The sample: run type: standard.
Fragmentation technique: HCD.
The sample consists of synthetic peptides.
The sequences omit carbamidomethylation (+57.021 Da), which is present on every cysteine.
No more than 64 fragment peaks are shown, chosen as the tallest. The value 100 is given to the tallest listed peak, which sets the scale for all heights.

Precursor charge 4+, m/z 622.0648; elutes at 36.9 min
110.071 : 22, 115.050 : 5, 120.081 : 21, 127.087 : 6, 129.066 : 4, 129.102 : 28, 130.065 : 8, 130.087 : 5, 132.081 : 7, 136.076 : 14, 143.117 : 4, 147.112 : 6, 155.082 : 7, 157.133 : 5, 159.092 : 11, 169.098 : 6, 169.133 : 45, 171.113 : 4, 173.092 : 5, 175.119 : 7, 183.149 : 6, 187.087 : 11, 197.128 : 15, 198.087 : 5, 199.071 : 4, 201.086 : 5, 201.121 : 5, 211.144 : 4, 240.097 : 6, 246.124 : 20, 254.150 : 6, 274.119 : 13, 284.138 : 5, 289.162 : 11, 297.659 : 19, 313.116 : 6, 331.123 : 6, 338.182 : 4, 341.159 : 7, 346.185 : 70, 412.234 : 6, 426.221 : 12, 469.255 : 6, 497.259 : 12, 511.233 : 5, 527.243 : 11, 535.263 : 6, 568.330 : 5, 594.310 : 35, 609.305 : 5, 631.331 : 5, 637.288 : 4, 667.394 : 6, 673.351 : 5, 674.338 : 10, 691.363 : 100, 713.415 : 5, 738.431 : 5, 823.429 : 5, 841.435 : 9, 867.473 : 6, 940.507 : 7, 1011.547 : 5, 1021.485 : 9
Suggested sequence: SWGPWKVVAEQPVGGTDPPAHGGR (prob. 99%)
Calculated mass: 2484.2298 Da
Cleavages seen: 12 of 23
Measured neutral mass: 2484.230 Da
Order taken from the database: S1-W2, G3-V7, E10-Q11, P12-V13, G14-D17
Fragment ions: {"H immonium": 110.07, "internal GG": 115.05, "internal GP-CO": 127.09, "internal VA-CO": 143.12, "internal GP": 155.08, "W immonium": 159.09, "internal PA": 169.10, "internal PV-CO": 169.13, "internal VA": 171.11, "internal AE-CO": 173.09, "y1": 175.12, "internal PV": 197.13, "internal AE": 201.09, "a2": 246.12, "internal PVG": 254.15, "b2": 274.12, "internal PW": 284.14, "y3": 289.16, "y6^2": 297.66, "internal GGTD": 331.12, "internal WGP": 341.16, "y7^2": 346.19, "internal PWK": 412.23, "y4": 426.22, "internal GPWK": 469.26, "y5": 497.26, "internal WGPW": 527.24, "y6": 594.31, "y13^2": 609.31, "y7-NH3": 674.34, "y7": 691.36, "b7-H2O": 823.43, "b7": 841.44, "b8": 940.51, "b9": 1011.55, "y11": 1021.49}